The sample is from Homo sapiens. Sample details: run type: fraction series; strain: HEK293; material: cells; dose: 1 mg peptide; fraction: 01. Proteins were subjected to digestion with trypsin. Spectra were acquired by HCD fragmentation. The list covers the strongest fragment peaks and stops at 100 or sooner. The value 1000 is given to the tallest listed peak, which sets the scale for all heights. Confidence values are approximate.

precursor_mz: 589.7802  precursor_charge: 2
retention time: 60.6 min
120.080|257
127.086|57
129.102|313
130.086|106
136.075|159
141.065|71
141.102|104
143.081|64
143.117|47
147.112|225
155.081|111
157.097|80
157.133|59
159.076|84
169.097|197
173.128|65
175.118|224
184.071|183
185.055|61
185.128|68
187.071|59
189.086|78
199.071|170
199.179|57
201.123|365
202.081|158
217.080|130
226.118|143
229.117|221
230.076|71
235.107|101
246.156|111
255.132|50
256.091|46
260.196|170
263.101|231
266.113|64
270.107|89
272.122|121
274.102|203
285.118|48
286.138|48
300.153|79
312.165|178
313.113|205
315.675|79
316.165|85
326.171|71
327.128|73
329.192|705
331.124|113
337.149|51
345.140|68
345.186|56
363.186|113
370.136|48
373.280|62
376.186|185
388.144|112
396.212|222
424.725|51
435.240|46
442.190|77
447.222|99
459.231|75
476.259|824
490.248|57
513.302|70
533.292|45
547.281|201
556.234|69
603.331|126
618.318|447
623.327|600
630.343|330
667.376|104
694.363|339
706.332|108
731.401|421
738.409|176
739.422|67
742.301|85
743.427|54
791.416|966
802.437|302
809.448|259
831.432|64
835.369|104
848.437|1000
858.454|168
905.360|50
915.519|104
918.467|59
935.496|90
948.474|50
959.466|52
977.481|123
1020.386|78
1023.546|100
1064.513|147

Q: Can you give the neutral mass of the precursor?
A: 1177.546 Da, which is the difference m/z − 1.00728 multiplied by 2.

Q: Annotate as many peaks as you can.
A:
ion	m/z
y1 +R	175.118
y3 +PG	329.192
y4 +F	476.259
y5 +F	623.327
y5²⁺	312.165
y6 +A	694.363
y7 +P	791.416
y7²⁺	396.212
y8 +G	848.437
y8²⁺	424.725
y9 +E	977.481
y10 +S	1064.513
b2 +(+43.01)-AS	202.081
b3 +E	331.124
b4 +G	388.144
b6 +PA	556.234
y4-NH3	459.231
y9-H2O	959.466
b2-H2O	184.071
b3-H2O	313.113
b4-H2O	370.136
int. GP-CO	127.086
int. PA-CO	141.102
int. GP	155.081
int. EG-CO	159.076
int. PA	169.097
int. EG	187.071
int. SE-CO	189.086
int. SE-H2O	199.071
int. SE	217.080
int. GPA	226.118
int. SEG-H2O	256.091
int. SEG	274.102
int. PAF	316.165
F immonium	120.080

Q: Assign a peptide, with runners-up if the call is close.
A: {"(+43.01)-ASEGPAFFPGR": 0.99}

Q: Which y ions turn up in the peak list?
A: y1, y3, y4, y5, y6, y7, y8, y9 and y10.

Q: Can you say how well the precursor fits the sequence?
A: The calculated value is m/z 589.7831, and the resulting error is -4.9 ppm.